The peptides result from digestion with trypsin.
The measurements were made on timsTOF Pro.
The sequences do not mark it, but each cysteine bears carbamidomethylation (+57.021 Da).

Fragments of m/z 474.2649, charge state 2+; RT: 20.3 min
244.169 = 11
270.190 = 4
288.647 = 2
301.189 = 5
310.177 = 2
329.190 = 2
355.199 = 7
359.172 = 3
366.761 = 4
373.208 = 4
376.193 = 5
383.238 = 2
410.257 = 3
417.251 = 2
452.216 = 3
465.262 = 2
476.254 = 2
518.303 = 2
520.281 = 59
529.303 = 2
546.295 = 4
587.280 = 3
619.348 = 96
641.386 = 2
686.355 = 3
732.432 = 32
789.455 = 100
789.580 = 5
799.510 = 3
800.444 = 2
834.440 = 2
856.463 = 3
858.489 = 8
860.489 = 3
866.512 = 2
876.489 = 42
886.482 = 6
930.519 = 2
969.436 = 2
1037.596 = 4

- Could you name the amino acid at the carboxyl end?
  K, lysine.

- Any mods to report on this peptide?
  No modification to report.

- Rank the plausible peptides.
  1. ASGLVFEPK (very high, 99%)

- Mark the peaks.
  244.169 y2 | 310.177 y5^2 | 355.199 y3-H2O | 373.208 y3 | 417.251 internal-GLVF | 465.262 precursor-H2O^2 | 520.281 y4 | 619.348 y5 | 686.355 b7-H2O | 732.432 y6 | 789.455 y7 | 858.489 y8-H2O | 876.489 y8

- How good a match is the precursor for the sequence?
  Expected m/z 474.2635; deviation +3.0 ppm.

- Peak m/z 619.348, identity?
  m/z 619.348 = y5; the last 5 residues (VFEPK), charge 1+.